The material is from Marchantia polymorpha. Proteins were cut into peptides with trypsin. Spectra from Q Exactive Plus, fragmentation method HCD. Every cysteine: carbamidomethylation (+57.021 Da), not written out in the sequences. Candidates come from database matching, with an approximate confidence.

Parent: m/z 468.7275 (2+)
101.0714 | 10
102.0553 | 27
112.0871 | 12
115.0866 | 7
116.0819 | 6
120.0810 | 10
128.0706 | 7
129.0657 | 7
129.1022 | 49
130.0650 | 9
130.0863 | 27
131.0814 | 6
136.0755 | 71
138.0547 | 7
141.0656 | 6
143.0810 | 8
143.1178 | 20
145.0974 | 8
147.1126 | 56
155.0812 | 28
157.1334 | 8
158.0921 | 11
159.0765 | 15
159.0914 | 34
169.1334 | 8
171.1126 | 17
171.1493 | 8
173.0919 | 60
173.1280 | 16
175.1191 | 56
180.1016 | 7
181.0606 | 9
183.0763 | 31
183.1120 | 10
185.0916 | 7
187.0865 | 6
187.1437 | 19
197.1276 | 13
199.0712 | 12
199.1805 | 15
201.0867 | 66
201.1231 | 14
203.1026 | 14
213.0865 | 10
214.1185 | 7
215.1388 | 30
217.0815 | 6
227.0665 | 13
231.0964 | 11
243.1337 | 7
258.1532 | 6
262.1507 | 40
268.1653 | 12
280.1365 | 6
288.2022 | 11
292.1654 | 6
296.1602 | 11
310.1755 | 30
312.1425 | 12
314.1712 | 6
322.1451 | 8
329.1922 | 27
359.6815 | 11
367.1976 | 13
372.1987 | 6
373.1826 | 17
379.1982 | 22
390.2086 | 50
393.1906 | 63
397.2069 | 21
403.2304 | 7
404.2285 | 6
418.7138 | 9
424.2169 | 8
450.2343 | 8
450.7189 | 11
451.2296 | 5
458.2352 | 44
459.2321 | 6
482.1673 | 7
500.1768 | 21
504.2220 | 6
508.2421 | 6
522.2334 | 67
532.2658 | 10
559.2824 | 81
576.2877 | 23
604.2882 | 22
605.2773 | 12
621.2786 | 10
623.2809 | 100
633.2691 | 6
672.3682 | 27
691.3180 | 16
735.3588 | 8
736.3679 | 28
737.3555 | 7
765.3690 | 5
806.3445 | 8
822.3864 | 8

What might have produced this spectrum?
EALTEAM(ox)R (prob. 0.99)

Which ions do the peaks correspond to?
m/z 102.06: a1
m/z 112.09: R-NH3 immonium
m/z 158.09: y1-NH3
m/z 173.09: a2
m/z 175.12: y1
m/z 183.08: b2-H2O
m/z 201.09: b2
m/z 296.16: b3-H2O
m/z 312.14: y5^2+
m/z 314.17: b3
m/z 329.19: y3-CH4SO
m/z 359.68: y6-H2O^2+
m/z 393.19: y3
m/z 397.21: b4-H2O
m/z 458.24: y4-CH4SO
m/z 504.22: y4-H2O
m/z 522.23: y4
m/z 559.28: y5-CH4SO
m/z 623.28: y5
m/z 672.37: y6-CH4SO
m/z 736.37: y6
Further peaks fit a co-eluting peptide: EDDWQSR/2 at m/z 468.20, with y2 262.15, y3 390.21, y4 576.29, y5 691.32, y6 806.34